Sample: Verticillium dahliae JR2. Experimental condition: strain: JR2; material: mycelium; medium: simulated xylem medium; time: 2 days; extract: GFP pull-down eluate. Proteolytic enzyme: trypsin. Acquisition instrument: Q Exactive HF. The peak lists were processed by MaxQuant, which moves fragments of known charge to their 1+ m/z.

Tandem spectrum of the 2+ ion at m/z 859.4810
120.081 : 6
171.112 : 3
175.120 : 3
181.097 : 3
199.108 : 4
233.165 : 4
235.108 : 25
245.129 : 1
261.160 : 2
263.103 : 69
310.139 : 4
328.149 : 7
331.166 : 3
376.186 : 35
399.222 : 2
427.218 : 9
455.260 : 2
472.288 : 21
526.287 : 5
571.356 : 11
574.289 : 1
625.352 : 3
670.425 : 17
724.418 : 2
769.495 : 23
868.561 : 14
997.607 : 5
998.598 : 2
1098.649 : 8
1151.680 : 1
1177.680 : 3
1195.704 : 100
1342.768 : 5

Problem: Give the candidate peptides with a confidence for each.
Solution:
1) DFLFPTEVVVVPTVR	0.99

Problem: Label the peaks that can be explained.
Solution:
120.081 → imm(F)
171.112 → PT-CO internal
175.120 → y(1)+
181.097 → PT-H2O internal
199.108 → PT internal
233.165 → FL-CO internal
235.108 → a(2)+
245.129 → FP internal
261.160 → FL internal
263.103 → b(2)+
310.139 → PTE-H2O internal
328.149 → PTE internal
376.186 → b(3)+
427.218 → PTEV internal
455.260 → y(4)-NH3+
472.288 → y(4)+
526.287 → PTEVV internal
571.356 → y(5)+
625.352 → PTEVVV internal
670.425 → y(6)+
769.495 → y(7)+
868.561 → y(8)+
997.607 → y(9)+
1098.649 → y(10)+
1195.704 → y(11)+
1342.768 → y(12)+

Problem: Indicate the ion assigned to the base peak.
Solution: The ion y(11)+ accounts for m/z 1195.704: the last 11 residues (PTEVVVVPTVR), charge 1+.

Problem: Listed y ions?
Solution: y1, y4, y5, y6, y7, y8, y9, y10, y11 and y12.

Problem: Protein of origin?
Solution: Pantoate--beta-alanine ligase (BJF96_g9113, A0AA44WBP0), residues 220 to 234; it is shared, with other genes numbering 1.